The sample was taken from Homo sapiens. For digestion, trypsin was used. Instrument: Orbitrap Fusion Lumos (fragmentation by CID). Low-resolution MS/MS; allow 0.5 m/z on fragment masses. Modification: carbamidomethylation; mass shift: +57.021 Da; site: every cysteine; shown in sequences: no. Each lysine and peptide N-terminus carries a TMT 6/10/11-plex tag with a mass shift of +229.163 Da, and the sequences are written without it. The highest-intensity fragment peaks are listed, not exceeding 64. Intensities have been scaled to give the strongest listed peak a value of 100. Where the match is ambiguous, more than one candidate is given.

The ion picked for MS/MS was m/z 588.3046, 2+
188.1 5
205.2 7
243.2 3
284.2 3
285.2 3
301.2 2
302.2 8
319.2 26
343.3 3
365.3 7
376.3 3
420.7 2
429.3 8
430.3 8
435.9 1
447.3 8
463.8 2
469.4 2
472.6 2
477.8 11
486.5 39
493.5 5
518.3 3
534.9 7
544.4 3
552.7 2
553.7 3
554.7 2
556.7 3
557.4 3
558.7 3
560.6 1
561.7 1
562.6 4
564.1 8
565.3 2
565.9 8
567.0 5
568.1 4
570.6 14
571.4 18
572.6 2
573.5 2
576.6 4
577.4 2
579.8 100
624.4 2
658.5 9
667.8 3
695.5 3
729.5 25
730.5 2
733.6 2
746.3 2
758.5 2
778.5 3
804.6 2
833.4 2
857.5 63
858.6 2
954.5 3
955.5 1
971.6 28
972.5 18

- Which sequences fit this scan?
  LSNNAQNW
Estimated confidence: 99%
Competing matches: none found

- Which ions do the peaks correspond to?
    205.2 y1
  319.2 y2
  447.3 y3
  518.3 y4
  343.3 b1
  544.4 b3
  658.5 b4
  729.5 b5
  857.5 b6
  971.6 b7
  188.1 y1-17
  301.2 y2-18
  302.2 y2-17
  429.3 y3-18
  954.5 b7-17
  579.8 precursor-18^2+
  730.5 b5 M+1
  858.6 b6 M+1
  955.5 b7-17 M+1
  972.5 b7 M+1

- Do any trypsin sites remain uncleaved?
  None present.